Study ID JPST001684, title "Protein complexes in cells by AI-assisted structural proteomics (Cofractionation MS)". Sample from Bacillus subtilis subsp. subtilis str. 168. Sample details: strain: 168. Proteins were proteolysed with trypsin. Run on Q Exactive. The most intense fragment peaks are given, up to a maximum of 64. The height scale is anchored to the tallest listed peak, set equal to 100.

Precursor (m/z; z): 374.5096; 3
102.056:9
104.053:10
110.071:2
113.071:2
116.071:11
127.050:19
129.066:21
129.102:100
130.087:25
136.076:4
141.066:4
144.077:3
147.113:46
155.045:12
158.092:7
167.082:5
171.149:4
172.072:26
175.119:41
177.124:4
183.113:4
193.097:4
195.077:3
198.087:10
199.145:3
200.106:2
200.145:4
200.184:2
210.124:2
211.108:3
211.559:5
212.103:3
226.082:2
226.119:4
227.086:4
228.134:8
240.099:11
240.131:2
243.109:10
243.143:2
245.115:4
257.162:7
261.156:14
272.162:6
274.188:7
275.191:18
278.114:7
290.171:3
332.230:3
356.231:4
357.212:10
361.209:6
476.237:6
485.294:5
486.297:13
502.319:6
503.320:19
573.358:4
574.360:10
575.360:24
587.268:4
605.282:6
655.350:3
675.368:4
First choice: EQMKEDAE(+14.02)K
Assignment confidence: 0.90
Other possibilities: none close
Modified residues: methylation on E8 | Chemical formula: C45H76N12O19S | Theoretical neutral mass: 1120.5070 Da | Precursor error: -0.1 ppm | Explained intensity: 37% | Cleavages seen: 5 of 8 | Species: Bacillus subtilis | Observed mass: 1120.507 Da
Fragment matches: y1-H2O at 129.102; y1 at 147.113; y1-NH3 at 130.087; b2-H2O at 240.099; Imm-M at 104.053; a1 at 102.056; y4 at 476.237; y2-H2O at 272.162; y3 at 361.209; y5 at 605.282; y5-H2O at 587.268; y2 at 290.171